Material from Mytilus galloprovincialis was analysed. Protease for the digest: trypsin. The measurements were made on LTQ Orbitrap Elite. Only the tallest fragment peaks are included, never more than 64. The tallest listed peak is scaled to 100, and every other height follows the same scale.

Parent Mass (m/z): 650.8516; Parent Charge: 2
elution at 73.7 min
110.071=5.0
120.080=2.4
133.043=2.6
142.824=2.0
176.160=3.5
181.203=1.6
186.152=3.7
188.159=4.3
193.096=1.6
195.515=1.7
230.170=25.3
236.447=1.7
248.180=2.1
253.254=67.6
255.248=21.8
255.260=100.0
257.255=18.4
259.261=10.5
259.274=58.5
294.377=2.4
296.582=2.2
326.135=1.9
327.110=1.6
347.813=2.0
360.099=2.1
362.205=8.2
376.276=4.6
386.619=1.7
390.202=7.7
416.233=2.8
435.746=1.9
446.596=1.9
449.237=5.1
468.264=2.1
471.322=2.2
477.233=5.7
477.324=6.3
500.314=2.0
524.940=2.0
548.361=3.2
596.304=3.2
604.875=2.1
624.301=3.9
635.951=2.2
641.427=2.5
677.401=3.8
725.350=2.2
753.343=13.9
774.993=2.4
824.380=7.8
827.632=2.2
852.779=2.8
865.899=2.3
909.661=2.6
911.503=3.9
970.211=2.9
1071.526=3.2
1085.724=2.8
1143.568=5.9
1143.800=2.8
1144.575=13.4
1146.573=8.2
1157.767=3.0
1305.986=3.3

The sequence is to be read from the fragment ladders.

A neutral mass of 1299.689 Da follows from the precursor at m/z 650.8516 with charge 2+.

Stepping through the y ions from the C-terminus, beginning from water plus a proton (19.018):
y1 376.276: +357.258 = K(+229.16)
y2 477.324: +101.048 = T
y3 548.361: +71.037 = A
y4 677.401: +129.040 = E
y6 911.503: +234.102 = perhaps A + Y, or F + S, or H + P (order unknown)
Remainder from the last y ion to MH+: 389.19 = C(+57.02) with the terminal +229.16

Series: b; read from: N-terminus; start: a proton (1.007):
b1 390.202: +389.195 = C(+57.02) with the terminal +229.16
b2 477.233: +87.031 = S
b3 624.301: +147.068 = F
b4 753.343: +129.042 = E
b5 824.380: +71.037 = A
Gap from the last b ion to MH+ - H2O: 458.31 = perhaps K(+229.16) + T (order unknown)

The peptide matched here is (+229.16)-C(+57.02)SFEATK(+229.16); its mass is calculated as 1299.690 Da.

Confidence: secure
Fragment matches: imm F 120.080, imm C(cam) 133.043, intact tag 230.170, a1 362.205, y1 376.276, b1 390.202, a2 449.237, b2 477.233, y2 477.324, y3 548.361, a3 596.304, b3 624.301, y4 677.401, a4 725.350, b4 753.343, b5 824.380, y6 911.503